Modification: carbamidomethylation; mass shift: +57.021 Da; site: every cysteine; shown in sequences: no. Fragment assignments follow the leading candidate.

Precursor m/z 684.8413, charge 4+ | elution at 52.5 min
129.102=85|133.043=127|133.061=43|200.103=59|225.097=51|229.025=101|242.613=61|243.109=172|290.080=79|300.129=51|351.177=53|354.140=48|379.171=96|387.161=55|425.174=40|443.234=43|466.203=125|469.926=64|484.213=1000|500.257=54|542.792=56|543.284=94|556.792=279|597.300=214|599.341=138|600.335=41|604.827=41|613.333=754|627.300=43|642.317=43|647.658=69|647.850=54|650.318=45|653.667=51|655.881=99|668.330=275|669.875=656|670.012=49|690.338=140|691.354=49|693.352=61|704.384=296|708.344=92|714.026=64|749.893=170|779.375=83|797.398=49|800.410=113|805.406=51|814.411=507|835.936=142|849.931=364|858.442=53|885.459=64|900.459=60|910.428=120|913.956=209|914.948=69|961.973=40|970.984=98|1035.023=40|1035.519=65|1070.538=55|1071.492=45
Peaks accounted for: {"133.043": "C(cam) immonium", "200.103": "int. AQ", "225.097": "y2-H2O+", "242.613": "y5++", "243.109": "y2+", "290.080": "int. CE", "300.129": "y3+", "379.171": "int. PSGH", "387.161": "y4+", "443.234": "b7++", "466.203": "y5-H2O+", "484.213": "y5+", "500.257": "b9++", "543.284": "b14+++", "556.792": "b10++", "597.300": "y6+", "604.827": "b11-NH3++", "613.333": "b11++", "647.658": "b17+++", "650.318": "y7-H2O+", "668.330": "y7+", "669.875": "b12++", "690.338": "b18+++", "714.026": "b19+++", "749.893": "b13++", "779.375": "y8-NH3+", "805.406": "b14-H2O++", "814.411": "b14++", "849.931": "b15++", "885.459": "b7+", "910.428": "y9+", "913.956": "b16++", "961.973": "b17-H2O++", "970.984": "b17++", "1035.023": "b18++", "1035.519": "b18++ isotope", "1070.538": "b19++"}
Assignment: RVDRKDDGGIIICEAQNQALPSGHS (99%)
PTMs: only the fixed ones
Theoretical neutral mass: 2735.3409 Da
Precursor error: -1.8 ppm
Share of listed intensity explained: 76%
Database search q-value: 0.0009
Species: Homo sapiens
Observed mass: 2735.336 Da

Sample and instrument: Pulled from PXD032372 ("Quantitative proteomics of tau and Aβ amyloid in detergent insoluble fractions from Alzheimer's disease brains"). The biological source of the sample is Homo sapiens. The sample: material: frontal cortex; clinical group: Alzheimer's disease. Digestion of the proteins employed Lys-N. Spectra were recorded on Orbitrap Eclipse using HCD fragmentation.